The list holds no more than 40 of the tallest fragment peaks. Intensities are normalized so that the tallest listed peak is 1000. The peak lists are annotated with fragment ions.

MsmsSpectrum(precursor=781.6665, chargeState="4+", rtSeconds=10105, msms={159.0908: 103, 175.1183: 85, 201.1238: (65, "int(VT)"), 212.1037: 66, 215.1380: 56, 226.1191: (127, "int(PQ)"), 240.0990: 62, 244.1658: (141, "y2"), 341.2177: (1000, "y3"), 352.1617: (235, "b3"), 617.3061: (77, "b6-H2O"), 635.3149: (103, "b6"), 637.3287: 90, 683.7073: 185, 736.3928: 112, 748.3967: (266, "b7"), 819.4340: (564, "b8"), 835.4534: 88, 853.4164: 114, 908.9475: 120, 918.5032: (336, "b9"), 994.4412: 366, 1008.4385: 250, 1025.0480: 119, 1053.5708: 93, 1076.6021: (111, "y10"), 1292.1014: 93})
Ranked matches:
* DVHPSVLAVTGPQQYEQVVTAVHEVVPPK - highly likely, 90%
Calculated monoisotopic mass: 3122.6400 Da
Precursor mass error: -1.0 ppm
Intensity explained: 60%
Cleavages seen: 8 of 28
Protein: Ribosomal protein uS12 methylthiotransferase RimO (rimO, Q9I541)
Residues: 90-118

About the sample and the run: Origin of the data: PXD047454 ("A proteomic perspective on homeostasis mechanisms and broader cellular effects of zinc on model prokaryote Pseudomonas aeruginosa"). The material is from Pseudomonas aeruginosa PAO1. The sample: material: cells; medium: M9 minimal medium; time: 16 h (mid-log phase). Enzymatic digestion was performed using trypsin. The data come from Q Exactive.